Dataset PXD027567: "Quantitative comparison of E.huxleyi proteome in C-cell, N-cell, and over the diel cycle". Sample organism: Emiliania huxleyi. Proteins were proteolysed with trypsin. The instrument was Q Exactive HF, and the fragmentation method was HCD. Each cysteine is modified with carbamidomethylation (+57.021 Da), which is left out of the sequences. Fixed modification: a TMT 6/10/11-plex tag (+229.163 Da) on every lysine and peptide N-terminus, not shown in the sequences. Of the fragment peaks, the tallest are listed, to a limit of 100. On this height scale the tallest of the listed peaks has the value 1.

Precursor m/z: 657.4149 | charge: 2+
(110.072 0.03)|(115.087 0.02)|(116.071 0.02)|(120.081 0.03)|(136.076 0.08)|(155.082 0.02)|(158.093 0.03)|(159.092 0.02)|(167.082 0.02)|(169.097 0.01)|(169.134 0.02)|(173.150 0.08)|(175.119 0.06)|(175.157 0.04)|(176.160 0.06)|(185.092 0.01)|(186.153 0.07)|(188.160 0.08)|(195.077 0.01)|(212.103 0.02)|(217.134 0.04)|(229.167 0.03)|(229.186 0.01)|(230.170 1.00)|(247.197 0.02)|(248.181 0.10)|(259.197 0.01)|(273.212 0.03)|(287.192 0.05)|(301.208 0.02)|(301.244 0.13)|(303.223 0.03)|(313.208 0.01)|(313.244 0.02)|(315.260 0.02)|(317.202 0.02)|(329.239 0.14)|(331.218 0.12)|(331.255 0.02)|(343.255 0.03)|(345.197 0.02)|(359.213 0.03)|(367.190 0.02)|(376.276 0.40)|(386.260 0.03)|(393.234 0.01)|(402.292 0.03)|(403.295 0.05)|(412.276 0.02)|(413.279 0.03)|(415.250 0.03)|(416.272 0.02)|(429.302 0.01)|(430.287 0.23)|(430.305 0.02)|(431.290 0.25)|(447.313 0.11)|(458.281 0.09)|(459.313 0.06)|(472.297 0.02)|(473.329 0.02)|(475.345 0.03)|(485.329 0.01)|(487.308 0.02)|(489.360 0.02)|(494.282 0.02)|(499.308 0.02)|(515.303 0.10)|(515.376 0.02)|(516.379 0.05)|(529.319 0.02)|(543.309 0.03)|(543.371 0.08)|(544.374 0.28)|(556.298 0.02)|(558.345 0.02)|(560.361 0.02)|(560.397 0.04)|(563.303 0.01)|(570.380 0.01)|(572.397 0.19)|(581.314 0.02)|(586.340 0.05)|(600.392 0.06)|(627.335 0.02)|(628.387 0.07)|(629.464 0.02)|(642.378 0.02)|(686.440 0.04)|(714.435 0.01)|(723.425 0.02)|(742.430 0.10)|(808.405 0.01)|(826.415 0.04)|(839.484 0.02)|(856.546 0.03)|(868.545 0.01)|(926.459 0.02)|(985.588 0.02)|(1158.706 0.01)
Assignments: 230.170 -> cleaved tag; 376.276 -> y(1); 430.287 -> a(2); 572.397 -> y(3); 329.239 -> b(1); 301.244 -> a(1); 515.303 -> b(3); 742.430 -> b(5); 458.281 -> b(2); 628.387 -> b(4); 600.392 -> a(4); 686.440 -> y(4); 856.546 -> y(6); 475.345 -> y(2); 985.588 -> y(7); 487.308 -> a(3); 839.484 -> b(6); 714.435 -> a(5)
Candidate: VEGLNPVK
Reliability: very high
Other possibilities: none in contention
Modified residues: only the fixed ones | Chemical formula: C54[13C]8H106N12[15N]2O16 | Theoretical neutral mass: 1312.8120 Da | Error: +2.4 ppm | Explained intensity: 47% | Cleavages seen: 7 of 7 | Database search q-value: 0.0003 | Precursor neutral mass: 1312.815 Da | Stretches of unproven order: none